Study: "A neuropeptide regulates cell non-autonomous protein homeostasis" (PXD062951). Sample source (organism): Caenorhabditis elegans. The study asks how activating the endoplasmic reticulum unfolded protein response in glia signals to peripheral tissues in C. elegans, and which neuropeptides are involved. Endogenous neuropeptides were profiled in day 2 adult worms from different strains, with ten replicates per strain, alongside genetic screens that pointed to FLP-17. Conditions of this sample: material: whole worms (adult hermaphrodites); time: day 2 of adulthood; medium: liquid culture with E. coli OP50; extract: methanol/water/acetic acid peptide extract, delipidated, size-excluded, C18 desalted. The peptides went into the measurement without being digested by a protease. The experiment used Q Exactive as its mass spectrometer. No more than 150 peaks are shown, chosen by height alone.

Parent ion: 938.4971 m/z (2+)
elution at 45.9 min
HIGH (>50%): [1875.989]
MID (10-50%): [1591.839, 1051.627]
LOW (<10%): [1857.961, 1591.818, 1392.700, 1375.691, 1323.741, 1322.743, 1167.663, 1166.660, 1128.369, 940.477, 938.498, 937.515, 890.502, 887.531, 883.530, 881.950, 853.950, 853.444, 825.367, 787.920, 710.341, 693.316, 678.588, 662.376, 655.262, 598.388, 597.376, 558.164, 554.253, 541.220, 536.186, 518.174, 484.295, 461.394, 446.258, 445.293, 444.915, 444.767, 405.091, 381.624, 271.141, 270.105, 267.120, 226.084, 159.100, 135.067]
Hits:
1. LGNPGDGVDPATGKLPGGRV-(amid)	0.90
Modifications: amidation on the C-terminus
Calculated monoisotopic mass: 1874.9963 Da
Precursor error: -8.8 ppm
Share of listed intensity explained: 89%
Bond coverage: 8 of 19
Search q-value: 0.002
Protein match: Uncharacterized protein (CELE_F15E6.10, Q4R130)
Protein positions: 46-65
Protein's organism: Caenorhabditis elegans
Residues the ladder does not order: P4-D6, G7-V8, P10-K14, P16-V20
Marked peaks: 270.11: internal-PGD | 484.30: y5 | 541.22: internal-PGDGVD | 554.25: b6 | 597.38: y6 | 693.32: b8-NH3 | 710.34: b8 | 825.37: b9 | 853.44: y18^2+ | 853.95: y18^2+ M+1 | 881.95: y19^2+ | 938.50: prec^2+ | 1051.63: y11 | 1166.66: y12 | 1167.66: y12 M+1 | 1322.74: y14 | 1323.74: y14 M+1 | 1392.70: b15 | 1591.84: y17 | 1875.99: prec